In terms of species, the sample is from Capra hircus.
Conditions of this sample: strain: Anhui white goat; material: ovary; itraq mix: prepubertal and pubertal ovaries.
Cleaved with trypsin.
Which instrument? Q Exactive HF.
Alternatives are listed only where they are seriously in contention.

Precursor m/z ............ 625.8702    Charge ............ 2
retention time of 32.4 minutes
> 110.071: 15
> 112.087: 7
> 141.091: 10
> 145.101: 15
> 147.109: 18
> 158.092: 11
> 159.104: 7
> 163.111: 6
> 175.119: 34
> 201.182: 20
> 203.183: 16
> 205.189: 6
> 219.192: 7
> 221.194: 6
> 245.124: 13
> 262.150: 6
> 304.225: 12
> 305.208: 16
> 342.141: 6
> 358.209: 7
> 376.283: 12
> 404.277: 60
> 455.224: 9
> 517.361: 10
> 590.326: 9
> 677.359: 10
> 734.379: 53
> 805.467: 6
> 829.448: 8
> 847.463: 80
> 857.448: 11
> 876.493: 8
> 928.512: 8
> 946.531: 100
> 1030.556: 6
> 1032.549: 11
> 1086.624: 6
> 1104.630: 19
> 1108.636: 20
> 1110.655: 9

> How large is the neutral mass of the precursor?
The m/z less the proton mass (1.00728), all multiplied by 2, is 1249.726 Da.

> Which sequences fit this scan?
[+304.2054]-VIGSGSALSR
ID confidence: high

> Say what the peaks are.
847.463: y9, 404.277: b1, 734.379: y8, 175.119: y1, 245.124: y2-NH3, 376.283: a1, 158.092: y1-NH3, 517.361: b2, 677.359: y7, 590.326: y6, 829.448: y9-H2O, 876.493: b7, 358.209: y3-NH3, 112.087: Imm-R-NH3, 805.467: b6, 262.150: y2

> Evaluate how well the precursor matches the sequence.
Compared with the calculated m/z (625.8721), the error amounts to -3.1 ppm.